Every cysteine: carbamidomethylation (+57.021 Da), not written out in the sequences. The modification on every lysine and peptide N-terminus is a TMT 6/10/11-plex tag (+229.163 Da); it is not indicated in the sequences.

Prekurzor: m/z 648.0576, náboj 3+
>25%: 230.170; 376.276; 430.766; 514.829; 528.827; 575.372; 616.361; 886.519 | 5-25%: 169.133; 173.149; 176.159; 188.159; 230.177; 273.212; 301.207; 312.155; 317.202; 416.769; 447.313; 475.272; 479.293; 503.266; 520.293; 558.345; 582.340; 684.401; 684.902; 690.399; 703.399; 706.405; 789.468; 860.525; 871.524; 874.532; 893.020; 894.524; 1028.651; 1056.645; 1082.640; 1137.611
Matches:
#1 SGEKPVPVDQAK (high)
Calculated mass: 1941.1504 Da
Mass error: +0.3 ppm
Precursor neutral mass: 1941.151 Da
Fragment ions:
y1: 376.276
y2: 447.313
y3: 575.372
y4: 690.399
y5: 789.468
y6: 886.519
y8: 1082.640
b1: 317.202
b3: 503.266
b4: 860.525
b4++: 430.766
b5++: 479.293
b6: 1056.645
b6++: 528.827
b9++: 684.401
y3-NH3: 558.345
a3: 475.272
a6: 1028.651
internal-PVD: 312.155
intact tag: 230.170
b9++ 13C: 684.902

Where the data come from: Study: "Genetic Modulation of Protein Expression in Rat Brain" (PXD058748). Material from Rattus norvegicus was analysed. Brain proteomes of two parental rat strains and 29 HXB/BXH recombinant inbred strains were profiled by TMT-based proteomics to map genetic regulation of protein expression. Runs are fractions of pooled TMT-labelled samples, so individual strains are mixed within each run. Conditions of this sample: material: whole brain. Proteins were cut into peptides with trypsin. These are HCD spectra acquired on Orbitrap Fusion.